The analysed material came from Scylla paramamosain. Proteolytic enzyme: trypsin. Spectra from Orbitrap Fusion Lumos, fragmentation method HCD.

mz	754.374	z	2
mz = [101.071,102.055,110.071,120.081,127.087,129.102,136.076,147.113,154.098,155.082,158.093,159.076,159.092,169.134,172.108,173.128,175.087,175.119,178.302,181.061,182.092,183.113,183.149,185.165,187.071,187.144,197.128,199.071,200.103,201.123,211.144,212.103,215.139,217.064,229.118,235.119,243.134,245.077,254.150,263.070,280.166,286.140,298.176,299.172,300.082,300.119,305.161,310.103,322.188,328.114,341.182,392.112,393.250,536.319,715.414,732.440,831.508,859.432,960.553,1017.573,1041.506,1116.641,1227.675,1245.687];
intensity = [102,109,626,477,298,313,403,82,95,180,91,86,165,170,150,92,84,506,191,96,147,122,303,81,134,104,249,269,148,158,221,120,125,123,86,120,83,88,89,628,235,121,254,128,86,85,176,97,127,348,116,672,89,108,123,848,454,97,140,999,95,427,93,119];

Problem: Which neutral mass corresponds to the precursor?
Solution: 1506.733 Da. Working: subtract the proton mass 1.00728 from the m/z, then multiply by 2.

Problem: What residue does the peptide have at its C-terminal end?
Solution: Arginine [R].

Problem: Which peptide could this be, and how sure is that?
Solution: M(+15.99)DEVGEVPVTIFR - 0.99

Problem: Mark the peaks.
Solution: 102.06 = E immonium; 120.08 = F immonium; 158.09 = y1-NH3; 159.08 = internal-GE-CO; 169.13 = internal-VP-CO; 173.13 = internal-VT-CO; 175.12 = y1; 183.11 = internal-VT-H2O; 187.07 = internal-GE; 187.14 = internal-TI-CO; 197.13 = internal-VP; 199.07 = b2-CH4SO; 201.12 = internal-VT; 215.14 = internal-TI; 229.12 = internal-EV; 245.08 = internal-DE; 263.07 = b2; 280.17 = internal-PVT-H2O; 286.14 = internal-EVG; 298.18 = internal-PVT; 305.16 = y2-NH3; 322.19 = y2; 328.11 = b3-CH4SO; 392.11 = b3; 536.32 = y4; 715.41 = y6-NH3; 732.44 = y6; 831.51 = y7; 960.55 = y8; 1017.57 = y9; 1116.64 = y10; 1227.68 = y11-H2O; 1245.69 = y11

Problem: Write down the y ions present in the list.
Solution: y1, y2, y4, y6, y7, y8, y9, y10 and y11.

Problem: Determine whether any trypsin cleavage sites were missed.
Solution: Zero.